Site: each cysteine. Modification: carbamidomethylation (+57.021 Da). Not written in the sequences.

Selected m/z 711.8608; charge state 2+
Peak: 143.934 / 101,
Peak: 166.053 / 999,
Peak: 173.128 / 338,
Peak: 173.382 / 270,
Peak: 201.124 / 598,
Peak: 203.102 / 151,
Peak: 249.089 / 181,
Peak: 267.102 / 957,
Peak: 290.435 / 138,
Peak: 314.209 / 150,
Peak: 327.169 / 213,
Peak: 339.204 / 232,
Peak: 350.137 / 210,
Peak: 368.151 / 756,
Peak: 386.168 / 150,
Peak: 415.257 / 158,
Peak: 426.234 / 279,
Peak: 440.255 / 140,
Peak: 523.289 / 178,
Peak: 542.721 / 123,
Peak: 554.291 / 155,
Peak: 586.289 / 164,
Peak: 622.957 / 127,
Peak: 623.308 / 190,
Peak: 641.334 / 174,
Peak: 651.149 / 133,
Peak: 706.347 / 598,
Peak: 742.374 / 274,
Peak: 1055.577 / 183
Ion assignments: 166.053 (y(1)+ +M(ox)), 267.102 (y(2)+ +T), 368.151 (y(3)+ +T), 706.347 (y(7)+), 201.124 (b(2)+ +SL), 314.209 (b(3)+ +I), 415.257 (b(4)+ +T), 1055.577 (b(12)+), 203.102 (y(2)-CH4SO+), 249.089 (y(2)-H2O+), 350.137 (y(3)-H2O+), 173.128 (a(2)+), 327.169 (int ASPA), 339.204 (int PAAV), 440.255 (int PAAVT)
Suggested sequence: SLITSGASPAAVTTM(ox) (confident)
PTMs: oxidation on M15 | Formula: C59H103N15O23S | Matched intensity: 70% | Neutral mass: 1421.707 Da | Termini: one end was not made by the enzyme | Stretches of unproven order: S1-L2, S5-S8, P9-V12

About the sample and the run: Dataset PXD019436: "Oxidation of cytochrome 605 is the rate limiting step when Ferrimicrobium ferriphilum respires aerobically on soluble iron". Sample from Ferrimicrobium acidiphilum DSM 19497. Sample details: strain: DSM 19497; material: cells. The digestion used trypsin. Fragmentation was carried out by HCD, with Orbitrap Fusion as the instrument.